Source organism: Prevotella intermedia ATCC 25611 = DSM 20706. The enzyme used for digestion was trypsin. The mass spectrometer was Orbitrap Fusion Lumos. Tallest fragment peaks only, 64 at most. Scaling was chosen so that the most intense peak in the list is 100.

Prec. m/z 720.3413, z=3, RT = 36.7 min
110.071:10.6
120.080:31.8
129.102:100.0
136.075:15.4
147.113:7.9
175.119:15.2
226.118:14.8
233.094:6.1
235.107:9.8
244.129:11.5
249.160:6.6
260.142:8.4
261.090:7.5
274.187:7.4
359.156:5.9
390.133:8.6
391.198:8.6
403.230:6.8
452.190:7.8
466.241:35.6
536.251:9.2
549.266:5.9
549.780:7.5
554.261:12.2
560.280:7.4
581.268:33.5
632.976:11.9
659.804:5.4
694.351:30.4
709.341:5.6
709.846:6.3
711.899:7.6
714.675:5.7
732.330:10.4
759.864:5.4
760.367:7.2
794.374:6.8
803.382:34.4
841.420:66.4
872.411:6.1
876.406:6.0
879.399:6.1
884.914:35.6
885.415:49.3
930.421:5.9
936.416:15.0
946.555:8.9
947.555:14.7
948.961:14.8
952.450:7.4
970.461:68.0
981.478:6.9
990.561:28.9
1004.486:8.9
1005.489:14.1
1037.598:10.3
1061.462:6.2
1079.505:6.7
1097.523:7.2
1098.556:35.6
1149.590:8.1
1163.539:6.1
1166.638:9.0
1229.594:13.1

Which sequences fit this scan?
FDKYSTSTMKEFIDYQR
How sure: 99%

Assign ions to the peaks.
120.080 → imm(F)
136.075 → imm(Y)
175.119 → y1
233.094 → int(TM)
235.107 → a2
244.129 → int(DK)
260.142 → int(MK)
391.198 → b3
466.241 → y3
536.251 → b4-H2O
549.780 → y8^2
554.261 → b4
581.268 → y4
632.976 → y15^3
659.804 → b11^2
694.351 → y5
709.341 → y11^2
709.846 → y11^2 iso1
759.864 → y12^2
760.367 → y12^2 iso1
794.374 → y13-H2O^2
803.382 → y13^2
841.420 → y6
876.406 → y14-NH3^2
884.914 → y14^2
885.415 → y14^2 iso1
930.421 → b8
948.961 → y15^2
952.450 → y7-H2O
970.461 → y7
1061.462 → b9
1098.556 → y8
1229.594 → y9